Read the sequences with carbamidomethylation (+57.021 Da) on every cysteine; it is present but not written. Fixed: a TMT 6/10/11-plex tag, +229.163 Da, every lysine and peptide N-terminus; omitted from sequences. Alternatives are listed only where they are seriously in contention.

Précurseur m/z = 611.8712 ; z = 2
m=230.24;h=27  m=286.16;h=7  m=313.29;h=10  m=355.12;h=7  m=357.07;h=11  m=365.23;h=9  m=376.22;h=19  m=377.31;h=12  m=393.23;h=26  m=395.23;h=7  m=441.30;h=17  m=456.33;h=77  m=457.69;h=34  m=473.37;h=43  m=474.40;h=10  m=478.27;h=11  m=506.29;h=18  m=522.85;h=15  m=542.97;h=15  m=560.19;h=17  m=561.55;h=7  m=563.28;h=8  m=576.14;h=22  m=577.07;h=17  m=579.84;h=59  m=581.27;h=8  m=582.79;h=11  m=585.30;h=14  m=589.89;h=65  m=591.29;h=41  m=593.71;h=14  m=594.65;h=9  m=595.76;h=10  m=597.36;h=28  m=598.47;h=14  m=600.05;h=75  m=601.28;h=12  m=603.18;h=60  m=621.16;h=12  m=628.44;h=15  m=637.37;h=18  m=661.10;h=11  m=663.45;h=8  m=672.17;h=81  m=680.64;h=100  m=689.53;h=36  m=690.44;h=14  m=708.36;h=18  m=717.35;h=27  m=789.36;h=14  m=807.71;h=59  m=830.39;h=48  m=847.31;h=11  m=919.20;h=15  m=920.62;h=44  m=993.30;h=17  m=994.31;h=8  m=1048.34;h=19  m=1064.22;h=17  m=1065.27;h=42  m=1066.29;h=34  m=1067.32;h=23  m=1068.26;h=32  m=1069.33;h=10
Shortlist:
1. YITTVIQR: confident
Monoisotopic mass: 1221.7284 Da
Matched intensity: 18%
Cleavages seen: 4 of 7
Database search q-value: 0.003
Precursor neutral mass: 1221.728 Da
Order not shown by the fragments: V5-I6, Q7-R8
Labelled peaks:
m=230.24;h=27 [n/a]  m=286.16;h=7 [y2-NH3]  m=313.29;h=10 [n/a]  m=355.12;h=7 [n/a]  m=357.07;h=11 [n/a]  m=365.23;h=9 [a1]  m=376.22;h=19 [n/a]  m=377.31;h=12 [n/a]  m=393.23;h=26 [b1]  m=395.23;h=7 [n/a]  m=441.30;h=17 [n/a]  m=456.33;h=77 [n/a]  m=457.69;h=34 [n/a]  m=473.37;h=43 [n/a]  m=474.40;h=10 [n/a]  m=478.27;h=11 [a2]  m=506.29;h=18 [b2]  m=522.85;h=15 [n/a]  m=542.97;h=15 [n/a]  m=560.19;h=17 [n/a]  m=561.55;h=7 [n/a]  m=563.28;h=8 [n/a]  m=576.14;h=22 [n/a]  m=577.07;h=17 [n/a]  m=579.84;h=59 [n/a]  m=581.27;h=8 [n/a]  m=582.79;h=11 [n/a]  m=585.30;h=14 [n/a]  m=589.89;h=65 [n/a]  m=591.29;h=41 [n/a]  m=593.71;h=14 [n/a]  m=594.65;h=9 [n/a]  m=595.76;h=10 [n/a]  m=597.36;h=28 [n/a]  m=598.47;h=14 [n/a]  m=600.05;h=75 [n/a]  m=601.28;h=12 [n/a]  m=603.18;h=60 [parent-H2O^2+]  m=621.16;h=12 [n/a]  m=628.44;h=15 [n/a]  m=637.37;h=18 [n/a]  m=661.10;h=11 [n/a]  m=663.45;h=8 [n/a]  m=672.17;h=81 [n/a]  m=680.64;h=100 [n/a]  m=689.53;h=36 [n/a]  m=690.44;h=14 [n/a]  m=708.36;h=18 [b4]  m=717.35;h=27 [y6]  m=789.36;h=14 [b5-H2O]  m=807.71;h=59 [n/a]  m=830.39;h=48 [y7]  m=847.31;h=11 [n/a]  m=919.20;h=15 [n/a]  m=920.62;h=44 [b6]  m=993.30;h=17 [n/a]  m=994.31;h=8 [n/a]  m=1048.34;h=19 [n/a]  m=1064.22;h=17 [n/a]  m=1065.27;h=42 [n/a]  m=1066.29;h=34 [n/a]  m=1067.32;h=23 [n/a]  m=1068.26;h=32 [n/a]  m=1069.33;h=10 [n/a]

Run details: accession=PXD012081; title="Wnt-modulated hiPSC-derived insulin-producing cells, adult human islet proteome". The biological material was derived from Homo sapiens. Sample details: run type: fraction series; material: hiPSC-derived pancreatic endocrine cells and adult pancreatic islets (mixed in TMT pool); extract: basic pH reversed-phase peptide fraction. Digestion: trypsin. Recorded with CID fragmentation (instrument: Orbitrap Fusion). Low-resolution MS/MS; allow 0.5 m/z on fragment masses.